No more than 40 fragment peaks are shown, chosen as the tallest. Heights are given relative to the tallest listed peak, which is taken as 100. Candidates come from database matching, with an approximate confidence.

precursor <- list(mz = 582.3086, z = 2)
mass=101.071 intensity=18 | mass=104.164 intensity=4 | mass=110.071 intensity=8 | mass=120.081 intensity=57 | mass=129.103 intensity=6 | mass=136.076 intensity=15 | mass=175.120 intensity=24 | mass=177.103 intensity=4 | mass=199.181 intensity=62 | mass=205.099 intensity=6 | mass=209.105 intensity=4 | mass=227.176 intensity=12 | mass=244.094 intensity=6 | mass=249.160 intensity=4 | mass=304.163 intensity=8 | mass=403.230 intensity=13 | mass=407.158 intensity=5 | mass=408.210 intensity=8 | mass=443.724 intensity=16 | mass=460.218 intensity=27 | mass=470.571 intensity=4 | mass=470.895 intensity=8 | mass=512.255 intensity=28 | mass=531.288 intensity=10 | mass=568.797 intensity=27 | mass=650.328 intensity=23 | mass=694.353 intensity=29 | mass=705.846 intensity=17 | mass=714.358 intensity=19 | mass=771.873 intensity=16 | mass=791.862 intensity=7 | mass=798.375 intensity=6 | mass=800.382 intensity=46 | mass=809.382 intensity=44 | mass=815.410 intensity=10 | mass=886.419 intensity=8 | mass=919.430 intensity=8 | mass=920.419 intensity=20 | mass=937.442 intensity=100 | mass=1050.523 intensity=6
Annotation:
y(1): 175.120
y(2): 304.163
y(3): 403.230
y(4): 531.288
y(5): 694.353
y(6): 809.382
y(7): 937.442
y(8): 1050.523
b(2): 227.176
y(7)-18: 919.430
y(7)-17: 920.419
y(7)-18(2+): 460.218
a(2): 199.181
internal QD: 244.094
internal QDY: 407.158
imm Q: 101.071
imm Y: 136.076
Interpretation: LIQDYQVER (very strong)
Modified residues: none
Theoretical neutral mass: 1162.5982 Da
Bonds covered: 8 of 8
From protein: Putative pre-16S rRNA nuclease (SAMN02745219_02279, A0A1M6ICR1)
Position in protein: 49-57

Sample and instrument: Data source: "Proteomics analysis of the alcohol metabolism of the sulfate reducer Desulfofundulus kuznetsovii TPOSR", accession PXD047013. Taxon: Desulfofundulus sp. TPOSR. The proteins were cleaved with trypsin. Acquired on Orbitrap Exploris 480 with HCD.